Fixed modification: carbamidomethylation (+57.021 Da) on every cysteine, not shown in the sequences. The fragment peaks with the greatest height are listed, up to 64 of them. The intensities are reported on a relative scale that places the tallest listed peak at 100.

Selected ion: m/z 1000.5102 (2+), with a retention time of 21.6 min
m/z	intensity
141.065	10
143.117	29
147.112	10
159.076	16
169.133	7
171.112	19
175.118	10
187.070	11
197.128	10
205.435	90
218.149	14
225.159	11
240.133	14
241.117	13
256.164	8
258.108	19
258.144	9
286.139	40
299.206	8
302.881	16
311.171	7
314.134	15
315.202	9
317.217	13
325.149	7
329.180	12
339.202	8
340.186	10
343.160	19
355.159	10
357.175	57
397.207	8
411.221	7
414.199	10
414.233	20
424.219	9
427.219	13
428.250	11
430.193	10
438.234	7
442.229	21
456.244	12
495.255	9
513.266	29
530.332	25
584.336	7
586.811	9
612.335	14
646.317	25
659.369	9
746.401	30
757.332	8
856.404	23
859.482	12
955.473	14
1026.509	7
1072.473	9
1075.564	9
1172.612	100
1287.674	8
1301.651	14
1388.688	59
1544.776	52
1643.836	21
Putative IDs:
1) AVN(deam)AVGVSEPSEISENVVAK	0.99
Monoisotopic mass: 1999.0110 Da; Intensity explained: 66%; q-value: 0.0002; Protein: Titin (Ttn, A2ASS6); Location: 16151-16170; Species: Mus musculus; Residues whose order the peaks leave open: A1-V2, S11-E12, N16-V17
Peak identities: [(143.117, "a2"), (147.112, "y1"), (159.076, "int N(deam)A-CO"), (171.112, "b2"), (187.070, "int N(deam)A"), (218.149, "y2"), (256.164, "int VGV"), (258.144, "a3"), (286.139, "b3"), (299.206, "y3-H2O"), (314.134, "int SEP"), (317.217, "y3"), (325.149, "int ENV-H2O"), (329.180, "a4"), (343.160, "int ENV"), (357.175, "b4"), (427.219, "int PSEI"), (428.250, "a5"), (430.193, "int SENV"), (438.234, "b5-H2O"), (442.229, "int ENVV"), (456.244, "b5"), (495.255, "b6-H2O"), (513.266, "b6"), (530.332, "y5"), (584.336, "a7"), (586.811, "y11 2+"), (612.335, "b7"), (659.369, "y6"), (746.401, "y7"), (859.482, "y8"), (1075.564, "y10"), (1172.612, "y11"), (1301.651, "y12"), (1388.688, "y13"), (1544.776, "y15"), (1643.836, "y16")]

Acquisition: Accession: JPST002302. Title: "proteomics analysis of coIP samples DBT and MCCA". Sample source (organism): Mus musculus. Sample details: genotype: wild type; treatment: anti-MCCA antibody pull-down. Digest: trypsin. The peptide ions were fragmented by HCD; the mass spectrometer was Q Exactive.